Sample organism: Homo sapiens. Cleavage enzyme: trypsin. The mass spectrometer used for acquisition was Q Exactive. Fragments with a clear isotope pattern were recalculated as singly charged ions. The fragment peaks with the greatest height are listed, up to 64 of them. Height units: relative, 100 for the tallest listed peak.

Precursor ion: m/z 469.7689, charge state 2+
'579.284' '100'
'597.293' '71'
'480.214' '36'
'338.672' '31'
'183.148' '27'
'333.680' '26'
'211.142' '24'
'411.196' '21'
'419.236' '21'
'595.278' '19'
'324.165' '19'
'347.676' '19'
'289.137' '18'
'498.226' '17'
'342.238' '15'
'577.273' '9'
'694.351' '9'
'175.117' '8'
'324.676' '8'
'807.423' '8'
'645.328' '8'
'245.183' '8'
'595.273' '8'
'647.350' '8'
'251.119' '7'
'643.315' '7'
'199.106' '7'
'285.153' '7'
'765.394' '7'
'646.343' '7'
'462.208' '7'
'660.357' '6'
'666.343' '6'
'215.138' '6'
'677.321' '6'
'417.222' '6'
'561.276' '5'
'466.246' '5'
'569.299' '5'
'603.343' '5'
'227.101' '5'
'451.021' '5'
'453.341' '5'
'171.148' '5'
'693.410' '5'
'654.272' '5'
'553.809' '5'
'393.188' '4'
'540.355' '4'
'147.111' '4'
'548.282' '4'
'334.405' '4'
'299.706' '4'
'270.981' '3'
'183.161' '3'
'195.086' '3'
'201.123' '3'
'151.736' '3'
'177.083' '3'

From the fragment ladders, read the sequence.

Neutral precursor mass: 937.523 Da, from m/z 469.7689 at charge 2+.

b ladder (N-terminus first), start = proton (1.007):
b ion 324.165: +323.158 = a gap (could be H + W, in either order)
b ion 411.196: +87.031 = S
b ion 498.226: +87.030 = S
b ion 597.293: +99.067 = V
b ion 694.351: +97.058 = P
b ion 807.423: +113.072 = L/I
Difference between MH+ less water and the last b ion: 113.10 = L/I

That gives <323.158>SSVPLL; these steps do not settle the rest. Each L may be isoleucine.

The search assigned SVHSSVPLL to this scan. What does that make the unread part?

323.158: SVH, 323.159 by calculation
Total: 937.523 Da calculated, 937.523 Da from the precursor.

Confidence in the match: firm
Fragment ions:
  183.148 PL-CO internal
  211.142 PL internal
  245.183 y2
  324.165 b3
  338.672 b7-H2O 2+
  342.238 y3
  347.676 b7 2+
  393.188 b4-H2O
  411.196 b4
  480.214 b5-H2O
  498.226 b5
  569.299 a6
  579.284 b6-H2O
  597.293 b6
  694.351 b7
  807.423 b8